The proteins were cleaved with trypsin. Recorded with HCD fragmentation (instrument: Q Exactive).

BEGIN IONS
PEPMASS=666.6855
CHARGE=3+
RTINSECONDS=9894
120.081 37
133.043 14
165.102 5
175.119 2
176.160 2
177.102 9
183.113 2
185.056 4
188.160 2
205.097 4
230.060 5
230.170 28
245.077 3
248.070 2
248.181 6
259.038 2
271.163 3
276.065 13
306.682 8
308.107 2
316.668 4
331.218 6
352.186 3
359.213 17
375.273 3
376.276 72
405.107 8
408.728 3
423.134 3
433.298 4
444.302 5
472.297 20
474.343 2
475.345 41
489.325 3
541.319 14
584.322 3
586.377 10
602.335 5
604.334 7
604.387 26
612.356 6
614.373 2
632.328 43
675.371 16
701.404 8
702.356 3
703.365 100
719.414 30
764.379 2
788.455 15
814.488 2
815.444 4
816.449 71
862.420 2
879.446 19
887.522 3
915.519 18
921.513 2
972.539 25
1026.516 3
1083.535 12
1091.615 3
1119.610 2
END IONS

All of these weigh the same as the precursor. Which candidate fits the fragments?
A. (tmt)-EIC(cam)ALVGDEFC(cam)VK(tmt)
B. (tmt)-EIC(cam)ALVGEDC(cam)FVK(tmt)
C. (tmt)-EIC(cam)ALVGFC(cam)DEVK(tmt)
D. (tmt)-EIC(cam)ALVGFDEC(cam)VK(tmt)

(tmt)-EIC(cam)ALVGFC(cam)DEVK(tmt), candidate C.

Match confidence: almost certain
Fragment assignments:
120.081: immonium F
133.043: immonium C(cam)
177.102: int. GF-CO
205.097: int. GF
230.170: intact tag
245.077: int. DE
248.070: int. C(cam)D-CO
276.065: int. C(cam)D
308.107: int. FC(cam)
331.218: a1
359.213: b1
376.276: y1
405.107: int. C(cam)DE
423.134: int. FC(cam)D
444.302: a2
472.297: b2
475.345: y2
586.377: y3-H2O
604.334: a3
604.387: y3
632.328: b3
675.371: a4
701.404: y4-H2O
703.365: b4
719.414: y4
788.455: a5
816.449: b5
862.420: y5-NH3
879.446: y5
887.522: a6
915.519: b6
972.539: b7
1026.516: y6
1083.535: y7
1091.615: a8
1119.610: b8